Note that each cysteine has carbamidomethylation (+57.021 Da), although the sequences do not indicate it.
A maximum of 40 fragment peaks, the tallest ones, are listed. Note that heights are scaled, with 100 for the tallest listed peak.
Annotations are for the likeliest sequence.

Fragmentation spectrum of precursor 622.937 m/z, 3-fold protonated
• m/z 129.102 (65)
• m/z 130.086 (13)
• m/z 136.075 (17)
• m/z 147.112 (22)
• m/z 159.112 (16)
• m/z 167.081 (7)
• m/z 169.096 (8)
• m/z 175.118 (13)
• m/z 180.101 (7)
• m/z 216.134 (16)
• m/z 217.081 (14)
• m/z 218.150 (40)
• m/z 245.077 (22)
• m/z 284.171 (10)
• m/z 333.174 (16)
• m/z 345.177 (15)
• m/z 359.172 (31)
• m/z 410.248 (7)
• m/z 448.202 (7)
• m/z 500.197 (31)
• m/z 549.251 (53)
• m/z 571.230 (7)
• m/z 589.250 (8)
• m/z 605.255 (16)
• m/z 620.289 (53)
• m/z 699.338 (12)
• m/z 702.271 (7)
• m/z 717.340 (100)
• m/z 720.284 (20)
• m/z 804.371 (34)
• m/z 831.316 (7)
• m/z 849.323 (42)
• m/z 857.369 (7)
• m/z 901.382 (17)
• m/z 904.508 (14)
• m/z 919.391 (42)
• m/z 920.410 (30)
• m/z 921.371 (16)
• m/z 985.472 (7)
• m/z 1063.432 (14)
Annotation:
129.102 → y1-H2O
130.086 → y1-NH3
147.112 → y1
169.096 → int(PA)
216.134 → b2
217.081 → int(TD)
218.150 → y2
245.077 → int(ED)
333.174 → y3
345.177 → b3
359.172 → y7++
448.202 → y4
500.197 → int(PATDD)
549.251 → y5
571.230 → int(PATDDA)
605.255 → b5
620.289 → y6
699.338 → y7-H2O
702.271 → b6-H2O
717.340 → y7
720.284 → b6
804.371 → y8
831.316 → b7-H2O
849.323 → b7
901.382 → y9-H2O
919.391 → y9
1063.432 → b9
Candidate peptides:
#1 SKEMEDEVDSPATDDAK 0.99
Calculated mass: 1865.7837 Da; Backbone bonds with an ion: 14 of 16; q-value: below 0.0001; Protein: NPTN (MEDL_52578, A0A8S3UDJ7); Species: Mytilus edulis; Precursor neutral mass: 1865.789 Da

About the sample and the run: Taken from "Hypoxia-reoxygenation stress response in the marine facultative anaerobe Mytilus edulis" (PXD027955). This one is from Mytilus edulis. The sample: material: digestive gland mitochondria; extract: phosphoprotein enrichment; treatment: hypoxia-reoxygenation (10 min anoxia, 15 min reoxygenation). Peptides were produced with trypsin as the protease. Recorded on Q Exactive.